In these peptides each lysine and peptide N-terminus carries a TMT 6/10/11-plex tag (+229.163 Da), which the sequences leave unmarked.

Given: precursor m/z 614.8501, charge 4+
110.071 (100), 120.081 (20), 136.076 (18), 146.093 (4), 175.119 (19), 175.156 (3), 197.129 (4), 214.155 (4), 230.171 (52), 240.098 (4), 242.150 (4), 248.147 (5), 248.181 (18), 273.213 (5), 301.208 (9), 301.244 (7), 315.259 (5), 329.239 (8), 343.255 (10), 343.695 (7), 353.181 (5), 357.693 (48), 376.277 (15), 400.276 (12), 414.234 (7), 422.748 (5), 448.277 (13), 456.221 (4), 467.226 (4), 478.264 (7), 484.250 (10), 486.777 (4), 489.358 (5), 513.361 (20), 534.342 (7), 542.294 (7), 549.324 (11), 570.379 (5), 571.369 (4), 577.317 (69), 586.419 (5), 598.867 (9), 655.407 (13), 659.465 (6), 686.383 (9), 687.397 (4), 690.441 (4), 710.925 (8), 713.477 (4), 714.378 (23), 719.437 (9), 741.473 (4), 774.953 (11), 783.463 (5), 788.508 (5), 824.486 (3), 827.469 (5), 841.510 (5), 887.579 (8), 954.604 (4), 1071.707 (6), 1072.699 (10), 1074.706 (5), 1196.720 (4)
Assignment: AFEHLQQLELIKPM(ox)ER (99%)
Modifications: oxidation on M14; Chemical formula: C105[13C]8H184N26[15N]2O30S; Monoisotopic mass: 2455.3663 Da; Mass error: +2.0 ppm; Explained intensity: 59%; Cleavages seen: 8 of 15; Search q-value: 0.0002; Source protein: Origin recognition complex subunit 4 (ORC4, O43929); Position in protein: 375-390; Organism: Homo sapiens; Precursor neutral mass: 2455.371 Da; Stretches of unproven order: L8-E15
Fragment assignments: {"imm(H)": 110.071, "b3": 577.317, "tag ion": 230.171, "b4++": 357.693, "b4": 714.378, "imm(F)": 120.081, "y1": 175.119, "b2": 448.277, "a3": 549.324, "y4-CH4SO": 484.250, "a4": 686.383, "b1": 301.208, "b6++": 478.264, "b7++": 542.294, "b5++": 414.234, "a1": 273.213, "y5-CH4SO": 841.510, "b5": 827.469, "int. LQ": 242.150, "int. ELIK": 713.477, "int. LQ-CO": 214.155, "y8-CH4SO": 1196.720}

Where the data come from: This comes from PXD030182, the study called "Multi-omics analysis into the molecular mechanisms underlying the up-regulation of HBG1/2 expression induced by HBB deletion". Organism: Homo sapiens. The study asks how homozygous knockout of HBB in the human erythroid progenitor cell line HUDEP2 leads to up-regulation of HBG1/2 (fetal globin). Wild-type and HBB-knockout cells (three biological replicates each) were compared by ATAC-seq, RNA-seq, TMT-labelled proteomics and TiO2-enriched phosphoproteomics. The sample: strain: HUDEP2; material: cells; mixed conditions: wild type and HBB knockout. The peptides result from digestion with trypsin. MS2 spectra: HCD, acquired on LTQ Orbitrap.